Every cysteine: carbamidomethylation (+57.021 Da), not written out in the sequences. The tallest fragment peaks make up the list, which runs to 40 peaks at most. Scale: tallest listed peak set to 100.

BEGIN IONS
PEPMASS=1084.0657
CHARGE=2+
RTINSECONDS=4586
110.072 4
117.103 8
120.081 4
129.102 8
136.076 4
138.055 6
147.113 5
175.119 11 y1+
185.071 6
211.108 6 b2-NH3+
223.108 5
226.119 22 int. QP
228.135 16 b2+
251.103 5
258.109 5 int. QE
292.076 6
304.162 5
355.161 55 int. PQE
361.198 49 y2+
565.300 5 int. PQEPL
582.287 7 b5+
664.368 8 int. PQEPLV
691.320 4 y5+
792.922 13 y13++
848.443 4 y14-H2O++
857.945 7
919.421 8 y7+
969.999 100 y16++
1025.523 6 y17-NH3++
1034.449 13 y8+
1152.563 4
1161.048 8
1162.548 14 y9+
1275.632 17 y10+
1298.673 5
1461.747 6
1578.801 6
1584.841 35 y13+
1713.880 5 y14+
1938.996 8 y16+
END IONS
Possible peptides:
1) VQPQEPLVLKDVENTDWR isolated at M+1	90%
Chemical formula: C96H152N26O31
Calculated mass: 2165.1117 Da
Cleavages seen: 10 of 17
Organism: Homo sapiens
Observed mass: 2166.117 Da (M+1 peak)

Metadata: The sample material stems from Homo sapiens. Recorded for this sample: material: bladder tissue; method: LC-MS/MS, Q Exactive HF. For digestion, trypsin was used. Which fragmentation method? HCD.